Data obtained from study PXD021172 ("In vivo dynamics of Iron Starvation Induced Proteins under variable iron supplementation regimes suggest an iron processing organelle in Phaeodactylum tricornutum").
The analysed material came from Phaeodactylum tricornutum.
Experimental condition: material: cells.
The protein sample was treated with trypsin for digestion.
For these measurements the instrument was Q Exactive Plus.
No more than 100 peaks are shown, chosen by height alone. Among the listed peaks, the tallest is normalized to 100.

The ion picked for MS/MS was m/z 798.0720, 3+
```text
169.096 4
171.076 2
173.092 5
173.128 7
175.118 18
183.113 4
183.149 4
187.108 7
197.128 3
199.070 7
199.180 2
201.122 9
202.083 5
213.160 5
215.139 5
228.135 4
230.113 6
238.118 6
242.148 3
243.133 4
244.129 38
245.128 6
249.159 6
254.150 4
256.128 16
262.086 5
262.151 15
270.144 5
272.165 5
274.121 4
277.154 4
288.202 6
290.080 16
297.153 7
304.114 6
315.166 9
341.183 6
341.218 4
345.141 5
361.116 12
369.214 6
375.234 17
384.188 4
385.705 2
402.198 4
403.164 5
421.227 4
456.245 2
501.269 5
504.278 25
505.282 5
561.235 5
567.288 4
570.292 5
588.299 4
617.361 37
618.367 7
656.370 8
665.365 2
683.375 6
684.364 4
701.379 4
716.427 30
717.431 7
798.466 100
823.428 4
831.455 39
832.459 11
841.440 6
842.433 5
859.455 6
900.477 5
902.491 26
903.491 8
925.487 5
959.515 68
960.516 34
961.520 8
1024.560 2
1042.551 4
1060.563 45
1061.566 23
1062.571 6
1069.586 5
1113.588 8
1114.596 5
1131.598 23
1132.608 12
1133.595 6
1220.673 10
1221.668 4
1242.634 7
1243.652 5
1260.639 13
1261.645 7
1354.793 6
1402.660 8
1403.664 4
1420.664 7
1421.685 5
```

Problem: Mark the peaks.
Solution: 169.096 = b2-H2O+; 173.092 = internal AT; 173.128 = internal SI-CO; 175.118 = y1+; 183.113 = internal SI-H2O; 187.108 = b2+; 201.122 = internal SI; 202.083 = internal NS; 213.160 = internal VL; 215.139 = internal LE-CO; 228.135 = internal IN; 230.113 = internal ATG; 243.133 = internal LE; 244.129 = y4-NH3++; 256.128 = b3-H2O+; 262.086 = internal C(cam)E-CO; 262.151 = y2+; 274.121 = internal LC(cam); 290.080 = internal C(cam)E; 297.153 = internal SIN-H2O; 315.166 = internal SIN; 345.141 = internal TGAD; 361.116 = internal C(cam)EA; 369.214 = b4-H2O+; 375.234 = y3+; 402.198 = internal SSIN; 403.164 = internal LC(cam)E; 501.269 = b5+; 504.278 = y4+; 505.282 = y4+ 13C; 570.292 = b6-H2O+; 588.299 = b6+; 617.361 = y5+; 618.367 = y5+ 13C; 683.375 = b7-H2O+; 701.379 = b7+; 716.427 = y6+; 717.431 = y6+ 13C; 831.455 = y7+; 832.459 = y7+ 13C; 841.440 = b9-H2O+; 859.455 = b9+; 902.491 = y8+; 903.491 = y8+ 13C; 959.515 = y9+; 960.516 = y9+ 13C; 961.520 = y9+ 13C2; 1042.551 = y10-H2O+; 1060.563 = y10+; 1061.566 = y10+ 13C; 1062.571 = y10+ 13C2; 1113.588 = y11-H2O+; 1114.596 = y11-H2O+ 13C; 1131.598 = y11+; 1132.608 = y11+ 13C; 1242.634 = y12-H2O+; 1260.639 = y12+; 1261.645 = y12+ 13C; 1402.660 = y13-H2O+; 1403.664 = y13-H2O+ 13C; 1420.664 = y13+

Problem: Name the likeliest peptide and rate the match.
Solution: VSSINSISALC(cam)EATGADVLEISR 99%

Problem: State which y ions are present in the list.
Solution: y1, y2, y3, y4, y5, y6, y7, y8, y9, y10, y11, y12 and y13.

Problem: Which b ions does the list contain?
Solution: b2, b5, b6, b7 and b9.

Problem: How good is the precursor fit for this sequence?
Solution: Referenced to the computed m/z of 798.0723, the error is -0.4 ppm.

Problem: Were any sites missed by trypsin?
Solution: No site was missed.